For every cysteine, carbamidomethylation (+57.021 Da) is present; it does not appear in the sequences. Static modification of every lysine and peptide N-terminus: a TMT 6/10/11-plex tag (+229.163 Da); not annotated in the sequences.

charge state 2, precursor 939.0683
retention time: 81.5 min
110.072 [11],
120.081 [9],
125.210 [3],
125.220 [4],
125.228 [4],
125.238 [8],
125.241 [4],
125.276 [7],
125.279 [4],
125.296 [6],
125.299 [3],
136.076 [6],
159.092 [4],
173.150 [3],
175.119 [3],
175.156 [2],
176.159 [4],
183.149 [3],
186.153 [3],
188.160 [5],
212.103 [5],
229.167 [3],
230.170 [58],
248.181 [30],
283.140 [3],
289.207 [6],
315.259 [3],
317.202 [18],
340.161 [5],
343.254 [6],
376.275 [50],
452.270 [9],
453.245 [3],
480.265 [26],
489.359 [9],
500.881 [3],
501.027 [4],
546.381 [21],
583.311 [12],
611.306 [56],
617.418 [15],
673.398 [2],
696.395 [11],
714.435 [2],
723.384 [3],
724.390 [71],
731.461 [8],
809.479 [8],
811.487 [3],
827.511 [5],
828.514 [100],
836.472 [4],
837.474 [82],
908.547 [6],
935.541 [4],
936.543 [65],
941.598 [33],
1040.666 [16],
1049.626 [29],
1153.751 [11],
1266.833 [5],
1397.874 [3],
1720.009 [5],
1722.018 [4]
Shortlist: {"SYMLLVLPNAGIK": "99%"}
Modified residues: only the fixed ones
Molecular formula: C82[13C]8H151N17[15N]2O21S
Theoretical neutral mass: 1876.1262 Da
Mass error: -2.2 ppm
Intensity explained: 82%
Bonds covered: 12 of 12
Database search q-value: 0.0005
Precursor neutral mass: 1876.122 Da
Fragment matches:
136.076: Y immonium
212.103: internal-PN
230.170: tag ion
283.140: internal-PNA
289.207: a1
317.202: b1
340.161: internal-PNAG
376.275: y1
452.270: a2
453.245: internal-PNAGI
480.265: b2
489.359: y2
546.381: y3
583.311: a3
611.306: b3
617.418: y4
696.395: a4
714.435: y5-NH3
724.390: b4
731.461: y5
809.479: a5
811.487: y6-NH3
828.514: y6
837.474: b5
908.547: a6
936.543: b6
941.598: y7
1040.666: y8
1049.626: b7
1153.751: y9
1266.833: y10
1397.874: y11

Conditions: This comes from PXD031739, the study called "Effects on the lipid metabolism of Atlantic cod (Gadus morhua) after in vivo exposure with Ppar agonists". The sample is from Gadus morhua. Recorded for this sample: material: liver. Cleavage enzyme: trypsin. Note that the data were acquired on Q Exactive with HCD fragmentation.